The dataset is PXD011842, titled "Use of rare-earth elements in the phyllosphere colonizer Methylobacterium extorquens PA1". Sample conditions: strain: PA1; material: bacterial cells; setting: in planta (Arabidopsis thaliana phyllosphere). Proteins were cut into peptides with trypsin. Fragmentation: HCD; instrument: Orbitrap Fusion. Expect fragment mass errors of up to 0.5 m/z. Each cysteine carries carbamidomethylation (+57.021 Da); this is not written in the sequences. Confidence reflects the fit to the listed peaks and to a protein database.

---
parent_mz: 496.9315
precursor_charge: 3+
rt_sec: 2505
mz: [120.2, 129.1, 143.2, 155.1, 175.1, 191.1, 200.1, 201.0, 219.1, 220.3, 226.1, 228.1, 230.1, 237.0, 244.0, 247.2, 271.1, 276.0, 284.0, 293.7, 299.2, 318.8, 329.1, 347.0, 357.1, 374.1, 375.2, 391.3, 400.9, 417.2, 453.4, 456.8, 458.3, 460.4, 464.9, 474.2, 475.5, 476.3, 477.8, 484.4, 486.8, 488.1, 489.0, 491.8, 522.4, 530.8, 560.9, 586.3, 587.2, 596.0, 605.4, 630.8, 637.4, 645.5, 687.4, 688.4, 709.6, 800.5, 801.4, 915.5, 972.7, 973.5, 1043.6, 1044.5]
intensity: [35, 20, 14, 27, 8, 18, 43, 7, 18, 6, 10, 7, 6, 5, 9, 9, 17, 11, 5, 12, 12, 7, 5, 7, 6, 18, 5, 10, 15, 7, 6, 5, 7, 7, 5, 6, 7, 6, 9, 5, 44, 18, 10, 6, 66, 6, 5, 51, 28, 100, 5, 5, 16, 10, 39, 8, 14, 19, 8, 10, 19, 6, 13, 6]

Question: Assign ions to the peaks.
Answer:
175.1 y1 +R
586.3 y5
293.7 y5++
687.4 y6 +T
800.5 y7 +L
400.9 y7++
915.5 y8 +D
458.3 y8++
972.7 y9 +G
486.8 y9++
1043.6 y10 +A
522.4 y10++
596.0 y11++ +F
645.5 y12++ +V
709.6 y14++ +GA
129.1 b2 +AG
200.1 b3 +A
299.2 b4 +V
228.1 y2-H2O
477.8 y9-H2O++
491.8 b11-H2O++
120.2 imm. F
688.4 y6 isotope
801.4 y7 isotope
973.5 y9 isotope
1044.5 y10 isotope

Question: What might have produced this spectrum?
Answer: {"AGAVFAGDLTPDKAR": "99%"}